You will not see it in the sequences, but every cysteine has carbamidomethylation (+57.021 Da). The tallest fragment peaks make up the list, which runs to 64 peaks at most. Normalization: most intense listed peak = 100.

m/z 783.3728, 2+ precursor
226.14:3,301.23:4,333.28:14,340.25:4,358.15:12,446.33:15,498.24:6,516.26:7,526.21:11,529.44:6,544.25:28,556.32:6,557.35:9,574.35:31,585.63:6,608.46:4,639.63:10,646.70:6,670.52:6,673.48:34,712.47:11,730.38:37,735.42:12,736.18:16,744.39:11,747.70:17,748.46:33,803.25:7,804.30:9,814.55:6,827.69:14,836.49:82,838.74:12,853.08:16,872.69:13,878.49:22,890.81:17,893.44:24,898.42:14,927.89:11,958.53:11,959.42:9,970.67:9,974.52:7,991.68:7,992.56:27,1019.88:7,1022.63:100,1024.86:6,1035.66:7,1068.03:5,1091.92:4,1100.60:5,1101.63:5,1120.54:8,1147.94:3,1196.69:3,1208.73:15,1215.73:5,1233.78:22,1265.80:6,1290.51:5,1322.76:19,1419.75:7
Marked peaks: y3 (333.28) | y4 (446.33) | y5 (574.35) | y6 (673.48) | y7 (836.49) | y8 (1022.63) | y9 (1208.73) | y10 (1265.80) | y11 (1322.76) | b3 (301.23) | b4 (358.15) | b5 (544.25) | b6 (730.38) | b7 (893.44) | b8 (992.56) | b9 (1120.54) | b10 (1233.78) | b12 (1419.75) | y5-H2O (556.32) | y5-NH3 (557.35) | b2-H2O (226.14) | b4-H2O (340.25) | b5-H2O (526.21) | b8-H2O (974.52) | b10-H2O (1215.73) | a5 (516.26)
Plausible peptides:
  (ac)-NSGGWWYVQIGEK, 90%
Modifications: acetylation on the N-terminus
Molecular formula: C73H100N18O21
Backbone bonds with an ion: 10 of 12
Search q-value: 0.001
Organism: Homo sapiens
Observed mass: 1564.731 Da

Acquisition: Sample: Homo sapiens. The peptides result from digestion with trypsin. Mass spectrometer used: LTQ Orbitrap Velos. Fragments were measured at unit resolution, so match them within 0.5 m/z.